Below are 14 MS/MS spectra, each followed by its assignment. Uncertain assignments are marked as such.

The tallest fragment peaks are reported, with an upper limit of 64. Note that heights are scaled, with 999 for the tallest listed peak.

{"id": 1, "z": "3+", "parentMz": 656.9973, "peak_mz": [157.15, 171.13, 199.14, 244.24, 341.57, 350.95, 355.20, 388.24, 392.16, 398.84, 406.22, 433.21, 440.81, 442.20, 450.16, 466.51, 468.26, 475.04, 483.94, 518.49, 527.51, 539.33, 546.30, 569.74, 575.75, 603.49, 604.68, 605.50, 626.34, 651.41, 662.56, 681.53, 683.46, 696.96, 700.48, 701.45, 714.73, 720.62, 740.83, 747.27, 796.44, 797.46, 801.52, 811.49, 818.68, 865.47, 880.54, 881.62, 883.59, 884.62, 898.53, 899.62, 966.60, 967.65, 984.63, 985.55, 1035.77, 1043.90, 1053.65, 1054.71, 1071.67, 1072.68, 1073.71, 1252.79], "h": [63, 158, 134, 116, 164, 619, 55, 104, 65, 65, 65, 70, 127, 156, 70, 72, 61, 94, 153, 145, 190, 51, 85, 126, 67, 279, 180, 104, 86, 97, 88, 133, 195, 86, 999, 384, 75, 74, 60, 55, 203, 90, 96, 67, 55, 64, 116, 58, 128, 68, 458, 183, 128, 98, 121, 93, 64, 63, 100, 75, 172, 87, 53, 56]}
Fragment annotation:
y4	388.24
y6	546.30
y7	603.49
y8	700.48
y8²⁺	350.95
y9	801.52
b4	468.26
b6	683.46
b7	796.44
b7²⁺	398.84
b8	883.59
b9	984.63
b10	1071.67
y1-H2O	157.15
b8-H2O	865.47
b9-H2O	966.60
b10-H2O	1053.65
b10-H2O²⁺	527.51
b12-NH3	1252.79
b12-H2O²⁺	626.34
p-H2O³⁺	651.41
y8 M+1	701.45
b7 M+1	797.46
b8 M+1	884.62
b9-H2O M+1	967.65
b10-H2O M+1	1054.71
b10 M+1	1072.68
ID: PPSWSQLSTSPTPGSAAAAR
Est. probability: 0.99

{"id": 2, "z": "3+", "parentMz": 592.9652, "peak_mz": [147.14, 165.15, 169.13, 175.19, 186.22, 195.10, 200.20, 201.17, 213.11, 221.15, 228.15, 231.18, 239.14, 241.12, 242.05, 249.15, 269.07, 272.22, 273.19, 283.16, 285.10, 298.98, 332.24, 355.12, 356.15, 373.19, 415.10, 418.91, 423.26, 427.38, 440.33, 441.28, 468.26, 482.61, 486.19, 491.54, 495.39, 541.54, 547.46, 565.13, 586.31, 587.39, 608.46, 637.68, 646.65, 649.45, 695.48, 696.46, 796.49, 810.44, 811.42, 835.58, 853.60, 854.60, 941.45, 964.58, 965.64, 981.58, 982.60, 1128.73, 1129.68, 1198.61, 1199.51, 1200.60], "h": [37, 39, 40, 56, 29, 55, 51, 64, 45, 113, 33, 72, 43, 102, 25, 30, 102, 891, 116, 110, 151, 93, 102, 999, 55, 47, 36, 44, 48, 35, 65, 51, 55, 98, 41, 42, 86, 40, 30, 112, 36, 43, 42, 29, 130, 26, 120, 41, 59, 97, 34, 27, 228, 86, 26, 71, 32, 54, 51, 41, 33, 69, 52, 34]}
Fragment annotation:
y2	332.24
y6	835.58
y7	964.58
y7²⁺	482.61
y8²⁺	547.46
y10²⁺	646.65
b3	373.19
b4	486.19
y1-H2O	186.22
b3-H2O	355.12
b4-H2O	468.26
b3-H2O M+1	356.15
y7 M+1	965.64
ID: WVSLTPEEFDQLQK(+57.02)
Est. probability: 0.45
Other candidates: WVSLTPEEFD(+57.02)QLQK (confidence 0.15); WVSLTPEE(+57.02)FDQLQK (confidence 0.05)
The fragments leave the site open.

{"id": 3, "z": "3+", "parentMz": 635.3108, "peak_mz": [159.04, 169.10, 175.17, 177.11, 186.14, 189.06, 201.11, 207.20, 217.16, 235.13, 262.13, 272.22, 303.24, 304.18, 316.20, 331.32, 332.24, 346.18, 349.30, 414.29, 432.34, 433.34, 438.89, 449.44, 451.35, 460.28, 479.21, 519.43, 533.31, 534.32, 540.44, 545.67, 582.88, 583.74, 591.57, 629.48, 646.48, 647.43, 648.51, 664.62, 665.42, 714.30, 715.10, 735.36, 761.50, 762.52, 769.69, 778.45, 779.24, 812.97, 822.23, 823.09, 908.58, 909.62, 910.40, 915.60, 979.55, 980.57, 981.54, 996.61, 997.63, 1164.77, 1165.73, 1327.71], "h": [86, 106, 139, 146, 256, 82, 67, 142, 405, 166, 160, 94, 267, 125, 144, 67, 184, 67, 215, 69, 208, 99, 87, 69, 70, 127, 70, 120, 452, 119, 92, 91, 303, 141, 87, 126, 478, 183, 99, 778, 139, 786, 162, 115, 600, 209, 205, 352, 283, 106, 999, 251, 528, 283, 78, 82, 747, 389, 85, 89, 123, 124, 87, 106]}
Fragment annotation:
y1	175.17
y2	303.24
y3	432.34
y4	533.31
y5	646.48
y6	761.50
y7	908.58
y8	979.55
y9	1164.77
y9²⁺	582.88
y10	1327.71
y10²⁺	664.62
y11²⁺	714.30
y12²⁺	778.45
y12³⁺	519.43
y13²⁺	822.23
b3	262.13
b4	349.30
b9	996.61
y3-H2O	414.29
y12-H2O²⁺	769.69
y13-H2O²⁺	812.97
b4-H2O	331.32
b5-H2O	460.28
y4 M+1	534.32
y5 M+1	647.43
y6 M+1	762.52
y7 M+1	909.62
y8 M+1	980.57
y9 M+1	1165.73
ID: GGFSEVYK(+57.02)AFDLTEQR
Est. probability: 0.75

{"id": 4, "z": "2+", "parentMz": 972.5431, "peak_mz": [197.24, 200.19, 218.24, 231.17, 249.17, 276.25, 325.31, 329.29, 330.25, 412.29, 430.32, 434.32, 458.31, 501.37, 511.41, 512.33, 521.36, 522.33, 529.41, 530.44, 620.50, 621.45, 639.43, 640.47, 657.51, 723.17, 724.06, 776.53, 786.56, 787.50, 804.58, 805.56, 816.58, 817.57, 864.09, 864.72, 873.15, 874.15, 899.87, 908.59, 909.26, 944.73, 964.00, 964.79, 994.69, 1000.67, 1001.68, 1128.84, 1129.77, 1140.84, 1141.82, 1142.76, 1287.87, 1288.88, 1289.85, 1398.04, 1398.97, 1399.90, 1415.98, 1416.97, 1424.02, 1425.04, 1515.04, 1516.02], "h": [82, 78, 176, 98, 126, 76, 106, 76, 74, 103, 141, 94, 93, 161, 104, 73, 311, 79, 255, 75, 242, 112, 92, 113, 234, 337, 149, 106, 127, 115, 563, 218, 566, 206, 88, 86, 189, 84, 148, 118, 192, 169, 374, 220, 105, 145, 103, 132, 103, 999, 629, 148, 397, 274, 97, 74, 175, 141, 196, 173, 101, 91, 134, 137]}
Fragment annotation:
y2	218.24
y4	434.32
y5	521.36
y6	620.50
y8	816.58
y9	944.73
y11	1140.84
y12	1287.87
y13	1415.98
y14	1515.04
y16²⁺	873.15
y17²⁺	908.59
b4	430.32
b5	529.41
b6	657.51
b7	804.58
b9	1000.67
b10	1128.84
b13	1424.02
y3-H2O	329.29
y13-H2O	1398.04
b4-H2O	412.29
b5-H2O	511.41
b6-H2O	639.43
b6-NH3	640.47
b7-H2O	786.56
a7	776.53
b16²⁺ or y16-H2O²⁺	864.09
b17²⁺ or y17-H2O²⁺	899.87
p-H2O²⁺	964.00
y5 M+1	522.33
b5 M+1	530.44
y6 M+1	621.45
b7 M+1	805.56
y8 M+1	817.57
b9 M+1	1001.68
b10 M+1	1129.77
y11 M+1	1141.82
y12 M+1	1288.88
y13 M+1	1416.97
b13 M+1	1425.04
y14 M+1	1516.02
ID: KATEVQFPVKPVVSSEAK
Est. probability: 0.99

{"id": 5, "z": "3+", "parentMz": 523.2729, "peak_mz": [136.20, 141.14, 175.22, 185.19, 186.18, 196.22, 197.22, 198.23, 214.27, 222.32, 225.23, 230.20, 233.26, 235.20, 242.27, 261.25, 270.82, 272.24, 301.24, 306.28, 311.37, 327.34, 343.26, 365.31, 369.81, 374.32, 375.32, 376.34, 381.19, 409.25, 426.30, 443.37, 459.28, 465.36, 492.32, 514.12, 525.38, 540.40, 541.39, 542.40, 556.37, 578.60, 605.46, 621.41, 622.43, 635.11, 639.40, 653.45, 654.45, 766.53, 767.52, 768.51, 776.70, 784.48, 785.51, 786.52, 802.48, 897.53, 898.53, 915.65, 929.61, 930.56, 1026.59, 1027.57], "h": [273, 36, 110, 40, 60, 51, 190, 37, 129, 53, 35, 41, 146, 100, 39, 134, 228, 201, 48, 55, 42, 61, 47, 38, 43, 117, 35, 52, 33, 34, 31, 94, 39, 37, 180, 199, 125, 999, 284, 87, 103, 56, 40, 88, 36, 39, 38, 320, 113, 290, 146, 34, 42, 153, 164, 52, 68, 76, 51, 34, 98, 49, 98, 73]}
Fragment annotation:
y1	175.22
y2	306.28
y3	443.37
y3²⁺	222.32
y4	540.40
y4²⁺	270.82
y5	653.45
y5²⁺	327.34
y6	766.53
y7	929.61
y7²⁺	465.36
y8	1026.59
y8²⁺	514.12
b2	242.27
b6	639.40
b7	802.48
b8	915.65
y3-NH3	426.30
b2-NH3	225.23
b4-H2O	409.25
b5-NH3	525.38
b6-H2O	621.41
b7-H2O	784.48
b8-H2O	897.53
a2	214.27
imm(Y)	136.20
y4 M+1	541.39
b6-H2O M+1	622.43
y5 M+1	654.45
y6 M+1	767.52
y7 M+1	930.56
y8 M+1	1027.57
ID: QLANDPYLLPHMR
Est. probability: 0.99

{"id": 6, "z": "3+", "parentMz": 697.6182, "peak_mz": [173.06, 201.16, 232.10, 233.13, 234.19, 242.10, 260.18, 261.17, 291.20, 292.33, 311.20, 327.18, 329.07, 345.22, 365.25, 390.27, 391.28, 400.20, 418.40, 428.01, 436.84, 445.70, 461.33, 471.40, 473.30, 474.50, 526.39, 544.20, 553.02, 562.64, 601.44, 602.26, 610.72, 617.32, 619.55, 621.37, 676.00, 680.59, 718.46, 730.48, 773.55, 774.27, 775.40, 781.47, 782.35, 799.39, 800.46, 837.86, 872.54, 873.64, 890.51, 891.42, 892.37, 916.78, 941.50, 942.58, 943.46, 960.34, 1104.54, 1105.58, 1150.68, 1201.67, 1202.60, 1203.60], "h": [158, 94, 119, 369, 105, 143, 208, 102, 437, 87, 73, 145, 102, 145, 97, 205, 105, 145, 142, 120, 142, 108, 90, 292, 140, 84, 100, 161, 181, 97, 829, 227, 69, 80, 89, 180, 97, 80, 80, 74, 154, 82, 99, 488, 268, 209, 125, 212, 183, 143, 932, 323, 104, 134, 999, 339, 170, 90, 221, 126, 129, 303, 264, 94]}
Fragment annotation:
y3	291.20
y5	461.33
y6	621.37
y6²⁺	311.20
y7	781.47
y8	941.50
y8²⁺	471.40
y9	1104.54
y9²⁺	553.02
y10	1201.67
y10²⁺	601.44
y13²⁺	773.55
y16²⁺	916.78
y17²⁺	960.34
b2	173.06
b3	260.18
b5	418.40
b8	730.48
b9	890.51
b9²⁺	445.70
b11	1150.68
b5-H2O	400.20
b9-H2O²⁺	436.84
a3	232.10
y4 or a5	390.27
y7 M+1	782.35
b9 M+1	891.42
y8 M+1	942.58
y9 M+1	1105.58
y10 M+1	1202.60
ID: N(+0.98)GSSAKPSC(+57.02)PYC(+57.02)C(+57.02)C(+57.02)AVGSK
Est. probability: 0.98

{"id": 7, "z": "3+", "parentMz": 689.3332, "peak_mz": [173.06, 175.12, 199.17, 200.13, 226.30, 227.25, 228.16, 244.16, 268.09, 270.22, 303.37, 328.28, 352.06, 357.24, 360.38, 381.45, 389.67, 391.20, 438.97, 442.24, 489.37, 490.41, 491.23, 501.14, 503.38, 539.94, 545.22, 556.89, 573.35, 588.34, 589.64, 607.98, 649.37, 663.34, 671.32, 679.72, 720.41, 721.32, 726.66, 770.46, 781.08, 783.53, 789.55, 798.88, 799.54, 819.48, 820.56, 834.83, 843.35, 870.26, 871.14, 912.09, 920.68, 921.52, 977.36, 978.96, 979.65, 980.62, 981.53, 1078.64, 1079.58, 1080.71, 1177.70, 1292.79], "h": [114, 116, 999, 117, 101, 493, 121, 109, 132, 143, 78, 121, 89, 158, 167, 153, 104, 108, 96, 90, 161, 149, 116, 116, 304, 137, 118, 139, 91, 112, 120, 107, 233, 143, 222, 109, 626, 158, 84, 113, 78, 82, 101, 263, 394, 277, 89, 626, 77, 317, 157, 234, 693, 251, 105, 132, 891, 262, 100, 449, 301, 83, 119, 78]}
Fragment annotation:
y1	175.12
y2	360.38
y3	489.37
y4	649.37
y5	720.41
y6	819.48
y7	979.65
y8	1078.64
y8²⁺	539.94
y9	1177.70
y9²⁺	589.64
y10	1292.79
y12²⁺	770.46
y13²⁺	798.88
y14²⁺	834.83
y14³⁺	556.89
y15²⁺	870.26
y16²⁺	920.68
y17²⁺	977.36
b2	227.25
b3	328.28
b15²⁺	789.55
a2	199.17
y5 M+1	721.32
y6 M+1	820.56
y7 M+1	980.62
y8 M+1	1079.58
ID: ILTAAGSC(+57.02)DVVC(+57.02)VAC(+57.02)EK(+57.02)R
Est. probability: 0.65
Other candidates: ILTAAGSC(+57.02)DVVC(+57.02)VAC(+57.02)E(+57.02)KR (confidence 0.10)
The fragments leave the site open.

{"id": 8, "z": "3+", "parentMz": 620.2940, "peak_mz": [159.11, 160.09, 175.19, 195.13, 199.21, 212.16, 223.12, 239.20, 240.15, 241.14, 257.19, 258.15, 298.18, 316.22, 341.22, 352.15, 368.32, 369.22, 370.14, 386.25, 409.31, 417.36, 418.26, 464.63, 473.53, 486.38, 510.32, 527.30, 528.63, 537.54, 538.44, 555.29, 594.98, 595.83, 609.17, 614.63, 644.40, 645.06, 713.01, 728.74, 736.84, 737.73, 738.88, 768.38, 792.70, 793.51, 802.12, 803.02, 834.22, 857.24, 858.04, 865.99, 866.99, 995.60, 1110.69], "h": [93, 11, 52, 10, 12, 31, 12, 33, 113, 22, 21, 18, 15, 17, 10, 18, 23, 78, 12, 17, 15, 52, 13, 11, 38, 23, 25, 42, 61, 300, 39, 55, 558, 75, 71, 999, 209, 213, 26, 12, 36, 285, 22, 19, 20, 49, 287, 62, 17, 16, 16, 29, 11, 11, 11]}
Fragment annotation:
y1	175.19
y3	417.36
y7²⁺	473.53
y8²⁺	537.54
y9²⁺	594.98
y10²⁺	644.40
y11²⁺	737.73
y12²⁺	802.12
y13²⁺	865.99
b2	257.19
b2-H2O	239.20
b2-NH3	240.15
b3-NH3	369.22
b4-NH3	555.29
b11-H2O²⁺	713.01
p-H2O³⁺	614.63
imm(W)	159.11
b3-NH3 M+1	370.14
y3 M+1	418.26
ID: QQEWVN(+0.98)QQREDIER
Est. probability: 0.60
Other candidates: QQEWVNQQ(+0.98)REDIER (confidence 0.20); QQEWVNQ(+0.98)QREDIER (confidence 0.15)
The fragments leave the site open.

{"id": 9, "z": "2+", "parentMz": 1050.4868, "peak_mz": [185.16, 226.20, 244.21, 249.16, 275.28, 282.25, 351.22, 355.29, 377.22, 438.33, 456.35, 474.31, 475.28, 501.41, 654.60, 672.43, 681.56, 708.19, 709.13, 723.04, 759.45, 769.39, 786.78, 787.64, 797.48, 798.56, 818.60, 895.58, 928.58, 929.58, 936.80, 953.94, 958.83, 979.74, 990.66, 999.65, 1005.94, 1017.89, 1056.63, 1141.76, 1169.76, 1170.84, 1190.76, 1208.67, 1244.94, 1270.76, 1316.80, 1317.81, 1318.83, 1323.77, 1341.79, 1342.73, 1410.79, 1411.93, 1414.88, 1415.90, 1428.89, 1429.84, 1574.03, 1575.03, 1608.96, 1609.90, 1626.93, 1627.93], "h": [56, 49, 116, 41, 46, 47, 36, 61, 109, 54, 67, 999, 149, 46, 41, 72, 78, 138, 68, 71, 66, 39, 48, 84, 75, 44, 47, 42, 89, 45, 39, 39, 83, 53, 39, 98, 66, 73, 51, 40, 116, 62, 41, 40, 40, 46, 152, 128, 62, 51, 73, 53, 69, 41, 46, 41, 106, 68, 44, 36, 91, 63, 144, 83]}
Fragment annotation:
y4	377.22
y5	474.31
y7	672.43
y8	759.45
b8	797.48
b9	928.58
b10	999.65
b11	1056.63
b12	1169.76
b13	1270.76
b14	1341.79
b15	1428.89
b17	1626.93
y5-H2O	456.35
y7-H2O	654.60
b2-NH3	185.16
b14-H2O	1323.77
b15-H2O	1410.79
b17-H2O	1608.96
a8	769.39
a12	1141.76
y5 M+1	475.28
b8 M+1	798.56
b9 M+1	929.58
b12 M+1	1170.84
b14 M+1	1342.73
b15 M+1	1429.84
b17 M+1	1627.93
ID: SNSSGNLHMAGLTASPTPPSSS
Est. probability: 0.90

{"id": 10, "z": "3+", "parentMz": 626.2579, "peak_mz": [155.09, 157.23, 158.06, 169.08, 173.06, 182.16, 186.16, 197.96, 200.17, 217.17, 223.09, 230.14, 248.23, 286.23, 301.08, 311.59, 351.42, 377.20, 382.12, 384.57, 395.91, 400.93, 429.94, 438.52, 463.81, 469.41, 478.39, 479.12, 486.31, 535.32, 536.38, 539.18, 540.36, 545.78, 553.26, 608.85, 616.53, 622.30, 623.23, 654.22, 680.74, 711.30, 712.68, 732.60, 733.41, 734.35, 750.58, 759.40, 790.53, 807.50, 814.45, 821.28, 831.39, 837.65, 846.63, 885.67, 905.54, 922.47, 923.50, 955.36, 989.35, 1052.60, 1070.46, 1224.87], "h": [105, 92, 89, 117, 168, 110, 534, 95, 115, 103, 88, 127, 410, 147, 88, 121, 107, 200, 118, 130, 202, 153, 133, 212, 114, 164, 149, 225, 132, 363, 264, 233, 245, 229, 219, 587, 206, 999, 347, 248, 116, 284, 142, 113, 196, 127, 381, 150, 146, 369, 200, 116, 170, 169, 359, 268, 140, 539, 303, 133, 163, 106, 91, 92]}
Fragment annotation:
y2	248.23
y3	377.20
y5	535.32
y6	622.30
y8	807.50
y9	922.47
y16²⁺	846.63
b2	186.16
b5	539.18
b6	654.22
b7	711.30
b9	955.36
b10	1070.46
y7-NH3	733.41
b2-NH3	169.08
b9-H2O²⁺	469.41
y4 or b9²⁺	478.39
y7 or b15²⁺	750.58
y6 M+1	623.23
y9 M+1	923.50
ID: ANSEHN(+0.98)GPM(+15.99)DGQSGTETK
Est. probability: 0.95

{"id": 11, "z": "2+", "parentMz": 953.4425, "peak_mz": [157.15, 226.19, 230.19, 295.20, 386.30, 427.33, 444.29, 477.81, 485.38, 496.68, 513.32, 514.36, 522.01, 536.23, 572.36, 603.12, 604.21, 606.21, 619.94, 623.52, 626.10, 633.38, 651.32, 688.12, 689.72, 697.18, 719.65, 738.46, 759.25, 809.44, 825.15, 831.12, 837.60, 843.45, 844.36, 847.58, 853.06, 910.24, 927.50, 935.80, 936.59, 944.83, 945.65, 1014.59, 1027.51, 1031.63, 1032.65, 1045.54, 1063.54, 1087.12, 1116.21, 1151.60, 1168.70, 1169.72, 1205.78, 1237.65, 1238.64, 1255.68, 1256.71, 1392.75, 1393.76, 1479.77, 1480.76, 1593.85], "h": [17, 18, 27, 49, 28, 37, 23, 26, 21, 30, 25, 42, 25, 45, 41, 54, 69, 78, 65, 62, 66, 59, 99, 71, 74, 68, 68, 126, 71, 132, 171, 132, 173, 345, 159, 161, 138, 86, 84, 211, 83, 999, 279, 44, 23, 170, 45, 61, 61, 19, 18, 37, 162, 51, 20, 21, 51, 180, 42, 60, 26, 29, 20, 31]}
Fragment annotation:
y2	230.19
y3	386.30
y4	485.38
y5	572.36
y8	843.45
y10	1031.63
y11	1168.70
y12	1255.68
y13	1392.75
y13²⁺	697.18
y14	1479.77
y15	1593.85
y17²⁺	910.24
b4	427.33
b5	514.36
b6	651.32
b7	738.46
b10	1063.54
y9-NH3	927.50
y10-NH3	1014.59
y11-NH3	1151.60
y12-H2O	1237.65
y12-NH3	1238.64
b3-H2O	295.20
b6-H2O	633.38
b10-H2O	1045.54
a2	157.15
a6	623.52
a8	847.58
p-H2O²⁺	944.83
y8 M+1	844.36
y10 M+1	1032.65
y11 M+1	1169.72
y12 M+1	1256.71
y14 M+1	1480.76
ID: SPQNSHSHSTPSSSVRPN
Est. probability: 0.99

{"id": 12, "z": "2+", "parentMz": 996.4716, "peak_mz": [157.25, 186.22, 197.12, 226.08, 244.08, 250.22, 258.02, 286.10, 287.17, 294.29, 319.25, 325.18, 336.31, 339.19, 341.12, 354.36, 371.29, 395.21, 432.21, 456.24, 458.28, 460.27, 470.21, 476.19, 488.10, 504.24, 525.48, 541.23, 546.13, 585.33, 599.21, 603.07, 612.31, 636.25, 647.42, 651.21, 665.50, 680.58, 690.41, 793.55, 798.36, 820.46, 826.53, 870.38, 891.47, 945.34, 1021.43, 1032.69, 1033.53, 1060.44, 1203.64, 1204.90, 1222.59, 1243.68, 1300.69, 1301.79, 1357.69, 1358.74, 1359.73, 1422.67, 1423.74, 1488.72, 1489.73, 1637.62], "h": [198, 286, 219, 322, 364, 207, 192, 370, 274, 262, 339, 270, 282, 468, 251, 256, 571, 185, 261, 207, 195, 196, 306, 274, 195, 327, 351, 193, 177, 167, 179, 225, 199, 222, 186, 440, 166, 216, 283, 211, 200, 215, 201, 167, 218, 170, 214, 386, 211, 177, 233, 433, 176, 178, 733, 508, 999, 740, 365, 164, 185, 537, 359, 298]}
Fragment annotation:
y3	319.25
y4	432.21
y7	820.46
y8	891.47
y11	1203.64
y12	1300.69
y12²⁺	651.21
y13	1357.69
y14	1488.72
b3	286.10
b5	504.24
b4-H2O	339.19
a3	258.02
a5	476.19
y12 M+1	1301.79
y13 M+1	1358.74
ID: N(+0.98)GIAFMGPPSQAMWALGDK
Est. probability: 0.90

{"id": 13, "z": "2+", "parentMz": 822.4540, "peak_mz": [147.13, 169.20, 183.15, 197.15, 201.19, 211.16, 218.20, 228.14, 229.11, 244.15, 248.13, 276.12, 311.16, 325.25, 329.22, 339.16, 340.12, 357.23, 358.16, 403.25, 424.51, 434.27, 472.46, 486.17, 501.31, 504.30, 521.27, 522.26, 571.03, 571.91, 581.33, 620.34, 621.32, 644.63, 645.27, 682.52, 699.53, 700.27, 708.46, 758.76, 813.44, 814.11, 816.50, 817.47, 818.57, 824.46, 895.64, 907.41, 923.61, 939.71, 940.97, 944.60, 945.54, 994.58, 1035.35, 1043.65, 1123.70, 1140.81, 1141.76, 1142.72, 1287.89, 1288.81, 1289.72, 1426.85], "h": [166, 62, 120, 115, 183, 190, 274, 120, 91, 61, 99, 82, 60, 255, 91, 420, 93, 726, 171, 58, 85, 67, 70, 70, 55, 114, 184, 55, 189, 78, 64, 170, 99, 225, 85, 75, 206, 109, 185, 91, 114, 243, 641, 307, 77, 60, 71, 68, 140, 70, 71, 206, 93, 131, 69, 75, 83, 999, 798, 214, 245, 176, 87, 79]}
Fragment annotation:
y1	147.13
y2	218.20
y4	434.27
y5	521.27
y6	620.34
y8	816.50
y9	944.60
y10	1043.65
y11	1140.81
y11²⁺	571.03
y12	1287.89
y12²⁺	644.63
y13²⁺	708.46
b3	357.23
b4	504.30
b6	700.27
b10	1123.70
b13	1426.85
y13-H2O²⁺	699.53
b2-H2O	211.16
b3-H2O	339.16
b4-H2O	486.17
b6-H2O	682.52
b8-H2O	907.41
a2 or y2-NH3	201.19
a3 or y3-H2O	329.22
p-H2O²⁺	813.44
b3 M+1	358.16
y8 M+1	817.47
y9 M+1	945.54
y11 M+1	1141.76
y12 M+1	1288.81
ID: EVQFPVKPVVSSEAK
Est. probability: 0.99

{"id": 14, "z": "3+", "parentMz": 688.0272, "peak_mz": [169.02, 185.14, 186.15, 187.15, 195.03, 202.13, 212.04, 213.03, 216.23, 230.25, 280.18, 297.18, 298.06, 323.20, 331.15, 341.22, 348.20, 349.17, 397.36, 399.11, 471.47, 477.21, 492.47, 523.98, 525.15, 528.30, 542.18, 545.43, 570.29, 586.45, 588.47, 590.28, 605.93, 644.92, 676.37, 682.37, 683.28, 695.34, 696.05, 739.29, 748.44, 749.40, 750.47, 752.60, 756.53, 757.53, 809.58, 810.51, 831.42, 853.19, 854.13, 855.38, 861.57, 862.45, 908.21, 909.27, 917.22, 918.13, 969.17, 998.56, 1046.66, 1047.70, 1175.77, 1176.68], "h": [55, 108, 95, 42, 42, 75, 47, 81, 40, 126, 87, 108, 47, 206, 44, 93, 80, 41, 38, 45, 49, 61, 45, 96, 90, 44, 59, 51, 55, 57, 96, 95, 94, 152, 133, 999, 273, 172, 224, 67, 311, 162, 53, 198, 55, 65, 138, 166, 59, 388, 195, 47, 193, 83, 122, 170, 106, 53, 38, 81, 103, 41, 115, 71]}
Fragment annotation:
y3	348.20
y4	477.21
y5	590.28
y7	748.44
y8	861.57
y9	1046.66
y9²⁺	523.98
y10	1175.77
y10²⁺	588.47
y11²⁺	644.92
y12²⁺	695.34
y14²⁺	809.58
y15²⁺	853.19
y16²⁺	917.22
b2	230.25
y2-H2O	216.23
y16-H2O²⁺	908.21
b3-NH3	341.22
b7-H2O	756.53
b9-H2O	998.56
a2	202.13
p-H2O³⁺	682.37
y7 M+1	749.40
y8 M+1	862.45
y9 M+1	1047.70
y10 M+1	1176.68
ID: QTQSDLTIEK(+57.02)ISALENSK
Est. probability: 0.75

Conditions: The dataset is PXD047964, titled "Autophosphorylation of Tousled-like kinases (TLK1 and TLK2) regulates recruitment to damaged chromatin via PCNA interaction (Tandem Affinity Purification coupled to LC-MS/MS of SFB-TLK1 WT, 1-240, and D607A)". Sample: Homo sapiens. The peptides come from proteins digested with trypsin. The instrument was Orbitrap Fusion Lumos. Fragment masses are of low resolution, good to about 0.5 m/z.